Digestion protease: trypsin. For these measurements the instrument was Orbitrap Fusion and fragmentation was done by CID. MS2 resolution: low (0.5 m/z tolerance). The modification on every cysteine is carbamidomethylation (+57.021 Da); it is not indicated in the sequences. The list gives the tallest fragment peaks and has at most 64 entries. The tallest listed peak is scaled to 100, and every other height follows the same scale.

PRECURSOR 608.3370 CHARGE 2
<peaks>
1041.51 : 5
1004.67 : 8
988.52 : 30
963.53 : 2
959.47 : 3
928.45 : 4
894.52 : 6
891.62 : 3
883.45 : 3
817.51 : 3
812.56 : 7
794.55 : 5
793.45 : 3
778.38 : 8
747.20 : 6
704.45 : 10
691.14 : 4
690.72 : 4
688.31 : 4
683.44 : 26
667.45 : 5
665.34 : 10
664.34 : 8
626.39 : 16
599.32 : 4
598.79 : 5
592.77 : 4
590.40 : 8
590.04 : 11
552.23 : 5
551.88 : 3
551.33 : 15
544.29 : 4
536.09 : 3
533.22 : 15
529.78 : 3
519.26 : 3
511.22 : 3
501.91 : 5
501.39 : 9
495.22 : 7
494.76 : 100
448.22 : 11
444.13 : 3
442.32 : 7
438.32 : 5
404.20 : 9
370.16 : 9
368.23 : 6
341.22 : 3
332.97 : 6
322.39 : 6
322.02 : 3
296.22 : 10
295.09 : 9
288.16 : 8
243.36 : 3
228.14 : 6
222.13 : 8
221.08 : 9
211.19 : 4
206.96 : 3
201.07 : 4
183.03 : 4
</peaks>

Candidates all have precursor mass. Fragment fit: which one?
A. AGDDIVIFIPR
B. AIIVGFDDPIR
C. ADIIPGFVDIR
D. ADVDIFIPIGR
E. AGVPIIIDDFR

E, AGVPIIIDDFR. The number of matched b and y ions is 2 for A, 3 for B, 4 for C, 2 for D and 15 for E.

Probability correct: 0.99
Explained peaks: 322.02 (y2), 552.23 (y4), 665.34 (y5), 778.38 (y6), 891.62 (y7), 988.52 (y8), 494.76 (y8++), 544.29 (y9++), 228.14 (b3), 438.32 (b5), 551.33 (b6), 664.34 (b7), 894.52 (b9), 1041.51 (b10), 599.32 (prec-H2O++)